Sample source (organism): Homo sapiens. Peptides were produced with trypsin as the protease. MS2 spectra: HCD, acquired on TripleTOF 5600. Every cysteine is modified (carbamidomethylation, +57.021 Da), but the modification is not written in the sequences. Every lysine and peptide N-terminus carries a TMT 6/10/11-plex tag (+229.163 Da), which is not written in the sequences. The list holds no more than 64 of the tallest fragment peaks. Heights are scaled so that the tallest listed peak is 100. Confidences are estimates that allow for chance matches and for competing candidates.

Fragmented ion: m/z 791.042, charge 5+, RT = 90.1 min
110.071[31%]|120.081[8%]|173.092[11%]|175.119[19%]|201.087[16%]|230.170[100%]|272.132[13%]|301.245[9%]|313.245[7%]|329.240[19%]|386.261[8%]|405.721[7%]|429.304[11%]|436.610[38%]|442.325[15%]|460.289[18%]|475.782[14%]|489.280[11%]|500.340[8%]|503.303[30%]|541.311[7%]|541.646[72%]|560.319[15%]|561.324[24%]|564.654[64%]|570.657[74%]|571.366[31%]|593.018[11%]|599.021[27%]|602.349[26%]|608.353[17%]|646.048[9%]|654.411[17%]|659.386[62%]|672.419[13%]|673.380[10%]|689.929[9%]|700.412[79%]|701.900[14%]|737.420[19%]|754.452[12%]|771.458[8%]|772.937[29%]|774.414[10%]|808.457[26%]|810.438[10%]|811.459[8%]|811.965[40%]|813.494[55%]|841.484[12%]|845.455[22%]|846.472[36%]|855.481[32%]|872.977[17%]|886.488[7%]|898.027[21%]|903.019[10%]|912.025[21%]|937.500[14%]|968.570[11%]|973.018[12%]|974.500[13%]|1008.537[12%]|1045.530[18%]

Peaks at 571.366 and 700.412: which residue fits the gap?
Delta = 129.046; match: glutamate (E) (residue mass 129.043).

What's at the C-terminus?
Arginine (R).

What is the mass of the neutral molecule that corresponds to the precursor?
(m/z − 1.00728) × 5 = 3950.174 Da.

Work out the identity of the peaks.
175.119 y1+, 489.280 y4+, 560.319 y5+, 659.386 y6+, 774.414 y7+, 845.455 y8+, 974.500 y9+, 1045.530 y10+, 701.900 y11++, 737.420 y12++, 772.937 y13++, 808.457 y14++, 872.977 y15++, 937.500 y16++, 973.018 y17++, 1008.537 y18++, 329.240 b1+, 442.325 b2+, 571.366 b3+, 700.412 b4+, 813.494 b5+, 475.782 b6++, 654.411 b7++, 436.610 b7+++, 689.929 b8++, 460.289 b8+++, 754.452 b9++, 503.303 b9+++, 811.965 b10++, 541.646 b10+++, 855.481 b11++, 570.657 b11+++, 912.025 b12++, 608.353 b12+++, 968.570 b13++, 646.048 b13+++, 846.472 b11-H2O++, 903.019 b12-H2O++, 301.245 a1+, 672.419 a4+, 173.092 int. AE-CO, 201.087 int. AE, 429.304 int. KA, 500.340 int. AAK, 110.071 imm(H), 230.170 intact tag

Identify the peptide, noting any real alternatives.
VLEELHKAEDSLLAAEEAAAKAEADVASLNR
Chance of being right: 99%

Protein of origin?
Isoform 6 of Tropomyosin alpha-1 chain (TPM1, P09493-6), residues 60 to 90.